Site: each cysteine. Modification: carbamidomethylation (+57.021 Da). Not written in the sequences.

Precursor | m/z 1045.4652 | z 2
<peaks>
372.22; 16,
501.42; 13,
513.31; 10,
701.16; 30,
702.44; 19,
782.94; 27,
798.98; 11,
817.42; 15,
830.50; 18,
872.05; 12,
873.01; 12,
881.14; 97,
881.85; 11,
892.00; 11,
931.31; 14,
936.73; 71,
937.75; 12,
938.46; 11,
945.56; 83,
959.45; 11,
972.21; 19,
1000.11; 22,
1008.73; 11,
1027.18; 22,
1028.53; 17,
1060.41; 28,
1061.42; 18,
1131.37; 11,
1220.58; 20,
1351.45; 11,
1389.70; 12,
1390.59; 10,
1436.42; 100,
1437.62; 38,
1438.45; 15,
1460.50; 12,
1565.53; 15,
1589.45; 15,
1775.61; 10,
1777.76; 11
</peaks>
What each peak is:
372.22 → y(4)
501.42 → y(5)
701.16 → y(7)
830.50 → y(8)
959.45 → y(9)
1060.41 → y(10)
1220.58 → y(11)
1436.42 → y(13)
782.94 → y(14)^2
881.14 → y(16)^2
945.56 → y(17)^2
1131.37 → b(10)
1389.70 → b(12)
1460.50 → b(13)
1589.45 → b(14)
1775.61 → b(16)
872.05 → y(16)-18^2
936.73 → b(17)^2 or y(17)-18^2
1061.42 → y(10)+i
1390.59 → b(12)+i
Putative IDs:
* AEEPVKSECTEEAEEGPAK | confident, 99%
Modified residues: only the fixed ones
Theoretical neutral mass: 2088.9157 Da
Precursor error: +0.0 ppm
Protein match: Nuclear receptor corepressor 2 (NCOR2, Q9Y618)
Organism: Homo sapiens
Residues whose order the peaks leave open: A1-E2, P4-V5, S7-E8, P17-K19

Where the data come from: The material is from Homo sapiens. The digest was prepared with trypsin. Fragments were measured at unit resolution, so match them within 0.5 m/z.